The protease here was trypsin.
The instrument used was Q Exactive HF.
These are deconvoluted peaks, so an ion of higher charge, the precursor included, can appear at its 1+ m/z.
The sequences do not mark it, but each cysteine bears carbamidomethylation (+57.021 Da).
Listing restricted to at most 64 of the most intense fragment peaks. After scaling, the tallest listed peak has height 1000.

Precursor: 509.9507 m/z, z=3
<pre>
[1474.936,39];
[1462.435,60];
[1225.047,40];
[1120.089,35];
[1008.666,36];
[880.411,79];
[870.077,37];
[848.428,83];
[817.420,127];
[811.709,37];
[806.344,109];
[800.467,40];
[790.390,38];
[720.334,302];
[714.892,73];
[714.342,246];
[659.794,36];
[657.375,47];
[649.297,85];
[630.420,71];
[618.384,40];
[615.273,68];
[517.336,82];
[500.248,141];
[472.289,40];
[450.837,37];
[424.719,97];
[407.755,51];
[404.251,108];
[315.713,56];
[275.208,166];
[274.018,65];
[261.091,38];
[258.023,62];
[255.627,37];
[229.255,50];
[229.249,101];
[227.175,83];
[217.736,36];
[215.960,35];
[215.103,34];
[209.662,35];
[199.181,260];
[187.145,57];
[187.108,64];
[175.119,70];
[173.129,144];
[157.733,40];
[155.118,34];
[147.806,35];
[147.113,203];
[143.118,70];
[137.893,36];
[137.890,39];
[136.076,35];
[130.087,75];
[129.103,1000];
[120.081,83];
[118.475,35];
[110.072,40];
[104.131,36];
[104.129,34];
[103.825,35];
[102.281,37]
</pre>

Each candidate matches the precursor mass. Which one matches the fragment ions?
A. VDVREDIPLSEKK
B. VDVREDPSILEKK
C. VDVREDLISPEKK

Option: B; peptide: VDVREDPSILEKK.

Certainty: confident, 99%
Explained peaks:
147.11,y1
275.21,y2
404.25,y3
517.34,y4
630.42,y5
315.71,y5^2
407.76,y7^2
657.38,y11^2
714.89,y12^2
215.10,b2
714.34,b6
129.10,y1-H2O
130.09,y1-NH3
880.41,b8-H2O
187.11,a2
500.25,internal DVRE